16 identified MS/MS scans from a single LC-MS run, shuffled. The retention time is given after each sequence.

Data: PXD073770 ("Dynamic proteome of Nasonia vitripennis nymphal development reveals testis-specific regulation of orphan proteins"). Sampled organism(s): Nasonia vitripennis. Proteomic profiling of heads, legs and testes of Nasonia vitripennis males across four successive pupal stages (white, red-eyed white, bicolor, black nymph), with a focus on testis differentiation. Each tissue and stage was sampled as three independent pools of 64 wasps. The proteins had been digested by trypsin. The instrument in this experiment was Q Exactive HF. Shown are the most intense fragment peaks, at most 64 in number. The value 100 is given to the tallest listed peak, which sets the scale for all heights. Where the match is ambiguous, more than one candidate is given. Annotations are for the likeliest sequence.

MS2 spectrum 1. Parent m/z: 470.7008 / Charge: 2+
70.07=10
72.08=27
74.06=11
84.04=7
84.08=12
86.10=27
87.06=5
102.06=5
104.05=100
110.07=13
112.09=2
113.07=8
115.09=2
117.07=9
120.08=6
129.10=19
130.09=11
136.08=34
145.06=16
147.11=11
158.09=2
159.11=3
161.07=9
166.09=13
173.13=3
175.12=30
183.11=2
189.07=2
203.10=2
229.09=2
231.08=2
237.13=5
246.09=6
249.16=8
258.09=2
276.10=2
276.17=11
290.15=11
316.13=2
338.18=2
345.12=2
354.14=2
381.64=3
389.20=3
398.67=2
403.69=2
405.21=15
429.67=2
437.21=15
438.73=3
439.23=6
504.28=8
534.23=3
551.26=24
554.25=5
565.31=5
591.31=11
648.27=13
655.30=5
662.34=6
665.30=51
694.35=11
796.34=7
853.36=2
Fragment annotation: imm. N = 87.06; imm. M = 104.05; imm. R-NH3 = 112.09; a2 = 117.07; imm. F = 120.08; b2 = 145.06; y1-NH3 = 158.09; GM-CO internal = 161.07; y1 = 175.12; GM internal = 189.07; NN internal = 229.09; MN internal = 246.09; b3-H2O = 258.09; b3 = 276.10; y2 = 290.15; y6^2+ = 398.67; y3 = 437.21; y4-NH3 = 534.23; y4 = 551.26; y5-NH3 = 648.27; y5 = 665.30; y6 = 796.34; y7 = 853.36
Suggested sequence: SGMNNFDR
How sure: 99%
Recorded at 22.8 min

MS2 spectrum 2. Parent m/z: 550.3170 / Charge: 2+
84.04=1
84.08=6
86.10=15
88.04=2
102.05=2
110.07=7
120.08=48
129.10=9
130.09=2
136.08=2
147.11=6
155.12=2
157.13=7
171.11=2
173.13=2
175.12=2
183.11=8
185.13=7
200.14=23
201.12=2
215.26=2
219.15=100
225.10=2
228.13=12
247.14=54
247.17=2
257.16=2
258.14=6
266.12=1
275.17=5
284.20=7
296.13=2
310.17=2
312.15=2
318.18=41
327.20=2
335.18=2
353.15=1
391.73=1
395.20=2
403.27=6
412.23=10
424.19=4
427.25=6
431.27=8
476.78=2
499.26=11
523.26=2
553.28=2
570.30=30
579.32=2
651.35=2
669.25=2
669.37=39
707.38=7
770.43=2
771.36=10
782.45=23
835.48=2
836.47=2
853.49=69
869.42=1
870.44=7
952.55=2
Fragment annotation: imm. Q-NH3 = 84.04; imm. K-NH3 = 84.08; imm. L/I = 86.10; imm. H = 110.07; imm. F = 120.08; y1-H2O = 129.10; y1-NH3 = 130.09; y1 = 147.11; AL-CO internal = 157.13; VA internal = 171.11; AL internal = 185.13; a2 = 219.15; SH internal = 225.10; b2 = 247.14; y2-H2O = 257.16; y2-NH3 = 258.14; HQ internal = 266.12; y2 = 275.17; VAL internal = 284.20; ASH internal = 296.13; b3 = 318.18; y6^2+ = 335.18; SHQ internal = 353.15; y7^2+ = 391.73; y3-NH3 = 395.20; a4 = 403.27; y3 = 412.23; ASHQ internal = 424.19; y8^2+ = 427.25; b4 = 431.27; y9^2+ = 476.78; y4 = 499.26; y5-NH3 = 553.28; y5 = 570.30; y6-H2O = 651.35; y6 = 669.37; y7 = 782.45; y8-H2O = 835.48; y8-NH3 = 836.47; y8 = 853.49; y9 = 952.55
Suggested sequence: FVALVASHQK
How sure: 99%
Recorded at 28.1 min

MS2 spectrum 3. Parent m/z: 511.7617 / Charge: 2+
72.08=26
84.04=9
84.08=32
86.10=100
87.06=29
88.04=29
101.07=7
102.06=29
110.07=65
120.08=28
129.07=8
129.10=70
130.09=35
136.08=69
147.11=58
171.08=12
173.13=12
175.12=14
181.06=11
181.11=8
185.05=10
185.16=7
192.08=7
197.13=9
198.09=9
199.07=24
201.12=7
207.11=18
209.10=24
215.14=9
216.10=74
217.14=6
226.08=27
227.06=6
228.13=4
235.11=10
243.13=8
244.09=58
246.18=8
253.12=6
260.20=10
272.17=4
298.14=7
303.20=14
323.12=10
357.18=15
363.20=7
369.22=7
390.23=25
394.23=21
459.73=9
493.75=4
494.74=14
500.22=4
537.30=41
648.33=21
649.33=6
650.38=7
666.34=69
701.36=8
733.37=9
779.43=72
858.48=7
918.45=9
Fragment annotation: imm. V = 72.08; imm. E-H2O = 84.04; imm. K-NH3 = 84.08; imm. L/I = 86.10; a1 = 87.06; imm. E = 102.06; imm. F = 120.08; y1-H2O = 129.10; y1-NH3 = 130.09; y1 = 147.11; FS-CO internal = 207.11; EL-CO internal = 215.14; a2 = 216.10; b2-H2O = 226.08; b2-NH3 = 227.06; FS internal = 235.11; EL internal = 243.13; b2 = 244.09; y2 = 246.18; y3 = 303.20; b3 = 357.18; y4 = 390.23; y5 = 537.30; y6-H2O = 648.33; y6 = 666.34; y7 = 779.43
Suggested sequence: NELEFSGVK
How sure: 99%
Recorded at 43.1 min

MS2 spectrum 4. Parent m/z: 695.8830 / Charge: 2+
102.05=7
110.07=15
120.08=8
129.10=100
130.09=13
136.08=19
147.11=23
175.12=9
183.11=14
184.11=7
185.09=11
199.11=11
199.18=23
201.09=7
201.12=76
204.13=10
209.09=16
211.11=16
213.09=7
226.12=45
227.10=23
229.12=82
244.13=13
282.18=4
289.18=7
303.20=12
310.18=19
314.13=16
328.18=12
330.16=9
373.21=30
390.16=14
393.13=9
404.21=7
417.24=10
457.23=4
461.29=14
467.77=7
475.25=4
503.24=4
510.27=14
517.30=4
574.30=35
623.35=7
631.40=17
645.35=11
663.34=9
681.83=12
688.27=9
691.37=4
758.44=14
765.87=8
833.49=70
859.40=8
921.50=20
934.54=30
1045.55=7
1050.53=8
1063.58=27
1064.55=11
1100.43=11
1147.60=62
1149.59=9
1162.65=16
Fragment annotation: a1 = 102.05; imm. H = 110.07; y1-H2O = 129.10; y1-NH3 = 130.09; y1 = 147.11; TP internal = 199.11; a2 = 201.12; PE-H2O internal = 209.09; b2-H2O = 211.11; PE internal = 227.10; b2 = 229.12; b3-H2O = 310.18; b3 = 328.18; VET internal = 330.16; y3 = 373.21; y7^2+ = 417.24; b4 = 457.23; PLLH internal = 461.29; y8^2+ = 467.77; y4 = 510.27; y5 = 623.35; y7 = 833.49; y8 = 934.54; y9-H2O = 1045.55; y9 = 1063.58; y10 = 1162.65
Suggested sequence: EVVETPLLHPEK
How sure: 99%
Recorded at 43.3 min

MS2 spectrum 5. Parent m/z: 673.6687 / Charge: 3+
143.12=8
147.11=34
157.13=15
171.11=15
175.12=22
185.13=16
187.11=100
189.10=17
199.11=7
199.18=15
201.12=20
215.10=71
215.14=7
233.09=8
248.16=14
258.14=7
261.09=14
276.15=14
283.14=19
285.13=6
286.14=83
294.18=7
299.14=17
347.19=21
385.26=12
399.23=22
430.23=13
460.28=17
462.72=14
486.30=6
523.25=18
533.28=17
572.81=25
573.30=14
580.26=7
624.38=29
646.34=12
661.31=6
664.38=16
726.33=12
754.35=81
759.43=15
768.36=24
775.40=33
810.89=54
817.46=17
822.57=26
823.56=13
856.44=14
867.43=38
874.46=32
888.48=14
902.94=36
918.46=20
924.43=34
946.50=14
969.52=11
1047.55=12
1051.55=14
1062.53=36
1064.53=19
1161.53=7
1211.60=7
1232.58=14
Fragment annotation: VA-CO internal = 143.12; y1 = 147.11; AL-CO internal = 157.13; VA internal = 171.11; AL internal = 185.13; a2 = 187.11; b2 = 215.10; a3 = 258.14; y2 = 276.15; b3 = 286.14; y3 = 347.19; b4 = 399.23; y4 = 460.28; y13^2+ = 754.35; y14^2+ = 810.89; y15^2+ = 867.43; y16^2+ = 902.94; y8 = 918.46
Suggested sequence: DVALLGEC[Carbamidomethyl]DKGC[Carbamidomethyl]QLLAEK
How sure: 99%
Recorded at 63.3 min

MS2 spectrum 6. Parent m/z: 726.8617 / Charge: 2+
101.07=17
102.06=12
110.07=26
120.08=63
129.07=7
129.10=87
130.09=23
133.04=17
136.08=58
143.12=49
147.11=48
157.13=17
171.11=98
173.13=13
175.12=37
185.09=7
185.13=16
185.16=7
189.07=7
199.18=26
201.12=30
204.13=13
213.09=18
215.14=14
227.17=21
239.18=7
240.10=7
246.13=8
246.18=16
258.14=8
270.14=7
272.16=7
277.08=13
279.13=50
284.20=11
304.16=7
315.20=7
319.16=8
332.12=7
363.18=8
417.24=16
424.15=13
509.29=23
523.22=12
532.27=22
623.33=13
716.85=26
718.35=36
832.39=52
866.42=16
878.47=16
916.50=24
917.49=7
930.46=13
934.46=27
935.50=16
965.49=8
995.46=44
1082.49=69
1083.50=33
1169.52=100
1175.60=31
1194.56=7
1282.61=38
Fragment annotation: imm. E = 102.06; imm. Y = 136.08; a2 = 143.12; AL-CO internal = 157.13; b2 = 171.11; LS-CO internal = 173.13; y1 = 175.12; AL internal = 185.13; LS internal = 201.12; ALS internal = 272.16; b3 = 284.20; y2 = 304.16; y3 = 417.24; y4 = 532.27; y5 = 718.35; y6 = 832.39; y7 = 995.46; y8 = 1082.49; y9 = 1169.52; y10 = 1282.61
Suggested sequence: VALSSYNWDLER
How sure: 99%
Recorded at 67.7 min

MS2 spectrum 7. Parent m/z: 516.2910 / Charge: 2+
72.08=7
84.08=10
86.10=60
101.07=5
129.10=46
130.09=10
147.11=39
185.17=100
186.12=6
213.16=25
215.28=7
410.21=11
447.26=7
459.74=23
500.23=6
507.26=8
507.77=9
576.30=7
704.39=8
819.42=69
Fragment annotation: imm. V = 72.08; imm. K-NH3 = 84.08; imm. L/I = 86.10; imm. Q = 101.07; y1-H2O = 129.10; y1-NH3 = 130.09; y1 = 147.11; a2 = 185.17; b2 = 213.16; y7^2+ = 410.21; y4 = 447.26; y8^2+ = 459.74; parent-NH3^2+ = 507.77; y5 = 576.30; y6 = 704.39; y7 = 819.42
Suggested sequence: LVDKETAQK
How sure: 99%
Recorded at 7.8 min

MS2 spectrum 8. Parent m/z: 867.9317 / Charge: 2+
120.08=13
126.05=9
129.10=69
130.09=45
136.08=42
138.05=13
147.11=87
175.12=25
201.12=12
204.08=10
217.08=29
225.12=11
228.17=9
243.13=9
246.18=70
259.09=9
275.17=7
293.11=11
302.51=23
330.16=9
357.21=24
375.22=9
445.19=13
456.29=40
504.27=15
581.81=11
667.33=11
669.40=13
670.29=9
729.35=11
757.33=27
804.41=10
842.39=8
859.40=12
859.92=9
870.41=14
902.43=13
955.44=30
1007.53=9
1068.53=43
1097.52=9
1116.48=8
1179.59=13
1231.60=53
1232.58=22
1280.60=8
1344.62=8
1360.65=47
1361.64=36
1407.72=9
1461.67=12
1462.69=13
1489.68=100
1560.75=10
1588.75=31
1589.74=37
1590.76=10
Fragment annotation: y1-H2O = 129.10; y1-NH3 = 130.09; imm. Y = 136.08; y1 = 147.11; IS internal = 201.12; b2-H2O = 225.12; y2-H2O = 228.17; b2 = 243.13; y2 = 246.18; EE internal = 259.09; YE internal = 293.11; b3 = 330.16; y3-H2O = 357.21; y3 = 375.22; y4 = 504.27; y9^2+ = 581.81; y5 = 667.33; b6 = 729.35; b8 = 955.44; b9 = 1068.53; b10 = 1231.60; b11 = 1360.65; b12 = 1489.68; a13 = 1560.75; b13 = 1588.75
Suggested sequence: [Acetyl]-SISQDRPELYEEVK
How sure: 99%
Recorded at 56.1 min

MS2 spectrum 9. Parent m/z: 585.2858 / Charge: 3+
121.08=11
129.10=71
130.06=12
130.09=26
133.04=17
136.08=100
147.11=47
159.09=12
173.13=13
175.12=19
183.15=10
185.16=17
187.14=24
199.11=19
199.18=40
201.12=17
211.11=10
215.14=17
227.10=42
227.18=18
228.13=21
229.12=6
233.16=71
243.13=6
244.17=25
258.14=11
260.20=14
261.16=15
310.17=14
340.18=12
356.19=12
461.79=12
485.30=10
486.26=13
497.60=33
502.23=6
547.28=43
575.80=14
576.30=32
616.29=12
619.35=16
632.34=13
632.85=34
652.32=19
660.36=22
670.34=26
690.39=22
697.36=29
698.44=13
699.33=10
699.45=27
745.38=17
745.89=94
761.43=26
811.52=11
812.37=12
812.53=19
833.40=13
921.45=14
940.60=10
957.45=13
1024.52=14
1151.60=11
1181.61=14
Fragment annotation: y1-H2O = 129.10; y1-NH3 = 130.09; imm. C(cam) = 133.04; imm. Y = 136.08; y1 = 147.11; y3^2+ = 187.14; b2 = 258.14; y2 = 260.20; y5^2+ = 310.17; b4 = 486.26; y5 = 619.35; b6-H2O = 652.32; b6 = 670.34; y6 = 690.39; b7 = 833.40; y8 = 921.45
Suggested sequence: KEDLPSYC[Carbamidomethyl]AAMDLIK
How sure: 99%
Recorded at 69.2 min

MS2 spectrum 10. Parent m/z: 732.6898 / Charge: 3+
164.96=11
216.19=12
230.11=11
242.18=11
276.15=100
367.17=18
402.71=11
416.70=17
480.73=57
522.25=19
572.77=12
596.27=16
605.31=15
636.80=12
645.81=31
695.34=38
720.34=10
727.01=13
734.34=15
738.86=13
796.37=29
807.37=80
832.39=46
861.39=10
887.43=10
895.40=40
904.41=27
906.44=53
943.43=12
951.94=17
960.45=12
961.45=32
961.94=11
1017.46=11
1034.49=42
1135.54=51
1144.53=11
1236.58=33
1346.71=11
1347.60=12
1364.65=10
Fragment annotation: QT internal = 230.11; LK internal = 242.18; y2 = 276.15; b7^2+ = 367.17; b8^2+ = 416.70; b9^2+ = 480.73; b10-H2O^2+ = 522.25; b11-H2O^2+ = 572.77; b6 = 596.27; y5 = 605.31; b12-H2O^2+ = 636.80; b12^2+ = 645.81; b13^2+ = 695.34; y6 = 720.34; parent-NH3^3+ = 727.01; b14^2+ = 738.86; b15^2+ = 796.37; y7 = 807.37; b8 = 832.39; b17-H2O^2+ = 895.40; b17^2+ = 904.41; y8 = 906.44; b9-NH3 = 943.43; b18-H2O^2+ = 951.94; b9 = 960.45; y9-NH3 = 1017.46; y9 = 1034.49; y10 = 1135.54; b11-H2O = 1144.53; y11 = 1236.58; y12-NH3 = 1347.60; y12 = 1364.65
Suggested sequence: KGSAHDHVQTTQVSDESLKE
How sure: 99%
Recorded at 17.8 min

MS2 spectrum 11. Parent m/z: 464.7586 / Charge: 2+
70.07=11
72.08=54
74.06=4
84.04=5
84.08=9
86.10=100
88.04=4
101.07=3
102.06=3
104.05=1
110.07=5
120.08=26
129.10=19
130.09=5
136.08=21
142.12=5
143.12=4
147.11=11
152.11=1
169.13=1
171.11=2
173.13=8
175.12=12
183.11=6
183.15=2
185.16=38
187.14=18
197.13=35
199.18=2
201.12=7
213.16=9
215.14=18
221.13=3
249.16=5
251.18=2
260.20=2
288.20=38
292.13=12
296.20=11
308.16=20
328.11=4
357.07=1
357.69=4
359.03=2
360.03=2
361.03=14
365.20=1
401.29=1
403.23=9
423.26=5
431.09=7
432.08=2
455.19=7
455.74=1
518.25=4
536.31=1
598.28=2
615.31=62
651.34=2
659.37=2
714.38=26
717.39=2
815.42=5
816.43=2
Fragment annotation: imm. P = 70.07; imm. V = 72.08; imm. T = 74.06; imm. L/I = 86.10; imm. D = 88.04; TV-CO internal = 173.13; y1 = 175.12; TV-H2O internal = 183.11; a2 = 187.14; b2-H2O = 197.13; TV internal = 201.12; b2 = 215.14; y2 = 288.20; b3-H2O = 296.20; y5^2+ = 308.16; PDD internal = 328.11; y6^2+ = 357.69; y3 = 403.23; y4 = 518.25; y5-NH3 = 598.28; y5 = 615.31; y6 = 714.38; y7 = 815.42
Suggested sequence: ITVPDDLR
How sure: 99%
Recorded at 46.9 min

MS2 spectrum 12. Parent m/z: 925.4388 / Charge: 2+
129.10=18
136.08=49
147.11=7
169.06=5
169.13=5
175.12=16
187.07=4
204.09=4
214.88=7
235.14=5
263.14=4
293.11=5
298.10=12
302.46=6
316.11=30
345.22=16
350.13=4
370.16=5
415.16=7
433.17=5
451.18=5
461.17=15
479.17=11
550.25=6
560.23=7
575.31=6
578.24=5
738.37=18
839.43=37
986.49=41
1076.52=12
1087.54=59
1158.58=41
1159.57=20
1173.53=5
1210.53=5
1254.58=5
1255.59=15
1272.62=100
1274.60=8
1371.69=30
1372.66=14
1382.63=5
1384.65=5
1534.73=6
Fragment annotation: imm. Y = 136.08; b2-H2O = 169.06; y1 = 175.12; b2 = 187.07; YV-CO internal = 235.14; YV internal = 263.14; EY internal = 293.11; b3-H2O = 298.10; b3 = 316.11; y3 = 345.22; GEY internal = 350.13; a4 = 451.18; b4-H2O = 461.17; b4 = 479.17; b5-H2O = 560.23; y5 = 575.31; b5 = 578.24; y6 = 738.37; y7 = 839.43; y8 = 986.49; y9 = 1087.54; y10 = 1158.58; y11-H2O = 1254.58; y11-NH3 = 1255.59; y11 = 1272.62; y12 = 1371.69; y13 = 1534.73
Suggested sequence: EGEYVNATFTYTEGLR
How sure: 90%
Recorded at 69.3 min

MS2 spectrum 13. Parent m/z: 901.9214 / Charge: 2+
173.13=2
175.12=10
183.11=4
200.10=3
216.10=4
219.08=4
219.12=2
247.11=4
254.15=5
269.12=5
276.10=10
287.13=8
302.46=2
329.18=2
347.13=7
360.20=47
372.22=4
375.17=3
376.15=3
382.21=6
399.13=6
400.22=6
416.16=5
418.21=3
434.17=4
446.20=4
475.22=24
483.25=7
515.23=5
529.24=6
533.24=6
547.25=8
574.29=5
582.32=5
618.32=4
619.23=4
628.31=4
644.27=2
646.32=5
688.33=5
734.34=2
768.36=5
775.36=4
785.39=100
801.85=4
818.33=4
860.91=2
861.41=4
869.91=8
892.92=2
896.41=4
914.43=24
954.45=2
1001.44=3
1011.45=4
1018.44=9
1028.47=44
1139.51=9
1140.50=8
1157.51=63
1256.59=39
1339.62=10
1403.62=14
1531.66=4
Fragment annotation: a2 = 173.13; y1 = 175.12; b2-H2O = 183.11; AGA internal = 200.10; SAG internal = 216.10; AM[Oxidation] internal = 219.08; M[Oxidation]V-CO internal = 219.12; M[Oxidation]V internal = 247.11; b3-H2O = 254.15; GAM[Oxidation] internal = 276.10; SAGA internal = 287.13; b4 = 329.18; AGAM[Oxidation] internal = 347.13; y3 = 360.20; a5 = 372.22; GAM[Oxidation]V internal = 375.17; M[Oxidation]VE internal = 376.15; b5-H2O = 382.21; b5 = 400.22; y4 = 475.22; b6-CH4SO = 483.25; b6-H2O = 529.24; b6 = 547.25; y5 = 574.29; b7-CH4SO = 582.32; a7 = 618.32; b7-H2O = 628.31; b7 = 646.32; y6 = 688.33; y7-NH3 = 768.36; b8 = 775.36; y7 = 785.39; y15^2+ = 801.85; parent-H2O^2+ = 892.92; y8-H2O = 896.41; y8 = 914.43; b10-CH4SO = 954.45; y9-NH3 = 1011.45; b10 = 1018.44; y9 = 1028.47; y10-H2O = 1139.51; y10-NH3 = 1140.50; y10 = 1157.51; y11 = 1256.59; y12-CH4SO = 1339.62; y12 = 1403.62; y14 = 1531.66
Suggested sequence: LSAGAM[Oxidation]VENEPNVDGQR
How sure: 99%
Recorded at 34.6 min

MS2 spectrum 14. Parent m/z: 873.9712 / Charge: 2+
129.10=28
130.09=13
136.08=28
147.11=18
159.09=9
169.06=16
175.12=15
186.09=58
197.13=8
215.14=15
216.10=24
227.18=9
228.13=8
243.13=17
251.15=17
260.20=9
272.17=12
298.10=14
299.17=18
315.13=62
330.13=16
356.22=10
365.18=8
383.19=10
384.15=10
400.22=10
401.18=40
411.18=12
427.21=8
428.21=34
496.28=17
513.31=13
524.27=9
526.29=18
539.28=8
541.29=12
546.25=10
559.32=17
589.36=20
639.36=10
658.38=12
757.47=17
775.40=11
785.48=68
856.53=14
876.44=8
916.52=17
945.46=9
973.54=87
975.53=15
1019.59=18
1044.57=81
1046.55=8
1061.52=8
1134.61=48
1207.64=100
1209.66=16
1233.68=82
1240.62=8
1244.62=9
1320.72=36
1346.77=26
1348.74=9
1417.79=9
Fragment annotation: imm. Y = 136.08; y1 = 175.12; b2 = 216.10; y2 = 272.17; NAI internal = 299.17; b4-NH3 = 384.15; b4 = 401.18; y5 = 559.32; y6 = 658.38; y7 = 757.47; y8 = 856.53; y9 = 1019.59; y10 = 1134.61; y11 = 1233.68; y12 = 1346.77; y13 = 1417.79
Suggested sequence: TNNAIVDYVVVSSLPR
How sure: 99%
Recorded at 81.3 min

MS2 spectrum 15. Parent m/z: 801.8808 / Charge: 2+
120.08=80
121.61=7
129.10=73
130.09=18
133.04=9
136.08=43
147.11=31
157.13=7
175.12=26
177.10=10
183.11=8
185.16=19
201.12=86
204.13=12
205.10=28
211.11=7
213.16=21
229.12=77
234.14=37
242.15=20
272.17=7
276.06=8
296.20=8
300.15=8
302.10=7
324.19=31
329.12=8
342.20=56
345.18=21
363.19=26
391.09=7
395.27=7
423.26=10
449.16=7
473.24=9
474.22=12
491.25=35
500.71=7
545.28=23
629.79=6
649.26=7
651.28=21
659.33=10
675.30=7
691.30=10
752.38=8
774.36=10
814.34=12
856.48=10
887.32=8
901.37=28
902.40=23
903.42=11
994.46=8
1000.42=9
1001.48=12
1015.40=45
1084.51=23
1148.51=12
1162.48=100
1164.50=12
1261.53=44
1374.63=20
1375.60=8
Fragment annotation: imm. F = 120.08; y1-H2O = 129.10; y1-NH3 = 130.09; imm. C(cam) = 133.04; imm. Y = 136.08; y1 = 147.11; VL-CO internal = 185.16; a2 = 201.12; b2-H2O = 211.11; VL internal = 213.16; b2 = 229.12; y2 = 234.14; b3-H2O = 324.19; b3 = 342.20; y3-NH3 = 345.18; b4-H2O = 423.26; y4-H2O = 473.24; y4-NH3 = 474.22; y4 = 491.25; y5 = 651.28; y6 = 814.34; y7 = 901.37; y8 = 1015.40; y9 = 1162.48; y10 = 1261.53; y11 = 1374.63
Suggested sequence: EVLVFNSYC[Carbamidomethyl]EQSK
How sure: 95%
Likely also present: VDLQM[Oxidation]VQDNPLC[Carbamidomethyl]R, charge 2, m/z 802.38; its peaks: y1 = 175.12; y4 = 545.28; y5 = 659.33; y6 = 774.36; y8 = 1001.48; y9 = 1148.51
Recorded at 57.1 min

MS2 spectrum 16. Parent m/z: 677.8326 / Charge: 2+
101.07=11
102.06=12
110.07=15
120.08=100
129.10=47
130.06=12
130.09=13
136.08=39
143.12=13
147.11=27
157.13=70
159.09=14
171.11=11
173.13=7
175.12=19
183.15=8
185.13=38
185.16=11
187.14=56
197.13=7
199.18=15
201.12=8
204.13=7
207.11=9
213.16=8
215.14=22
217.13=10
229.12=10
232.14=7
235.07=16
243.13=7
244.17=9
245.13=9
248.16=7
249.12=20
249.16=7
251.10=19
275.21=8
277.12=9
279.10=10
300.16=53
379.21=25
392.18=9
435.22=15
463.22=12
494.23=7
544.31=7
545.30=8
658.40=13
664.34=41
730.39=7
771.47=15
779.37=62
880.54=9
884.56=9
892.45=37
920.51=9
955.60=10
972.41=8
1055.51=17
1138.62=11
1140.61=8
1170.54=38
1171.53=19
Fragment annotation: imm. F = 120.08; imm. Y = 136.08; GL-CO internal = 143.12; a2 = 157.13; GL internal = 171.11; y1 = 175.12; b2 = 185.13; ID-CO internal = 201.12; ID internal = 229.12; y2 = 232.14; DY-CO internal = 251.10; DY internal = 279.10; b3 = 300.16; y3 = 379.21; IDY internal = 392.18; a4 = 435.22; b4 = 463.22; y4 = 494.23; y6 = 664.34; y7 = 779.37; y8 = 892.45; y9 = 1055.51; y10 = 1170.54
Suggested sequence: AIDYIDGLDFGR
How sure: 99%
Recorded at 80.1 min